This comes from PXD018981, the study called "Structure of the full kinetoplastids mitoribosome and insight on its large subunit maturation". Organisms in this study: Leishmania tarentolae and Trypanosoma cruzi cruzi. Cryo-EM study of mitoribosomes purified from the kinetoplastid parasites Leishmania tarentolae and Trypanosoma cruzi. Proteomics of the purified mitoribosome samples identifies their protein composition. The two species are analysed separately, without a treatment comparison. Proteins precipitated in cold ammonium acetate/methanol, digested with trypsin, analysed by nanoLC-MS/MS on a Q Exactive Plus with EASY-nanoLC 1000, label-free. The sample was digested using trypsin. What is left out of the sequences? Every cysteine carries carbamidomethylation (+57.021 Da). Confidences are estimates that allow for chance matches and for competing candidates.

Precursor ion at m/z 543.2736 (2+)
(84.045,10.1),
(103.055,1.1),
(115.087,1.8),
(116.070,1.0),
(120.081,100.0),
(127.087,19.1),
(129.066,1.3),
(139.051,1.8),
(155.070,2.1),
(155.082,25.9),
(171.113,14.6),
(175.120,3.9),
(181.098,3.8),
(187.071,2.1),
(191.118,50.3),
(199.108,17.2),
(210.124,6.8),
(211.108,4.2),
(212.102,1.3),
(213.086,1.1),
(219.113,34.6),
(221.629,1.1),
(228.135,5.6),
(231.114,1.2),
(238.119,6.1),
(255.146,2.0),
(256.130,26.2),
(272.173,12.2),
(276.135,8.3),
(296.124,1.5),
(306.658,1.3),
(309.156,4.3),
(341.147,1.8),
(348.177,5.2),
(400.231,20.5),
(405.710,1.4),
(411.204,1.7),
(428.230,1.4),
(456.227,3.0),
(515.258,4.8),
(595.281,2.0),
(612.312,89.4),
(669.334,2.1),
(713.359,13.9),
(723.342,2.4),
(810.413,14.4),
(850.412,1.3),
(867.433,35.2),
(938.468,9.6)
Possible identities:
* FAGPTPDQPR, 0.99
Bonds covered: 9 of 9 | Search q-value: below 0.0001 | Observed mass: 1084.533 Da
Annotation:
m/z 120.081: imm. F
m/z 612.312: y5
m/z 191.118: a2
m/z 867.433: y8
m/z 219.113: b2
m/z 256.130: int(GPT)
m/z 155.082: int(GP)
m/z 400.231: y3
m/z 127.087: int(GP-CO)
m/z 199.108: int(PT)
m/z 171.113: int(PT-CO)
m/z 810.413: y7
m/z 713.359: y6
m/z 272.173: y2
m/z 84.045: imm. Q-NH3
m/z 938.468: y9
m/z 276.135: b3
m/z 238.119: int(GPT-H2O)
m/z 348.177: y6-H2O^2
m/z 515.258: y4
m/z 175.120: y1
m/z 181.098: int(PT-H2O)
m/z 456.227: b5-H2O
m/z 255.146: y2-NH3
m/z 595.281: y5-NH3
m/z 341.147: int(PDQ)
m/z 405.710: y7^2
m/z 306.658: y5^2
m/z 129.066: int(AG)
m/z 850.412: y8-NH3
m/z 213.086: int(PD)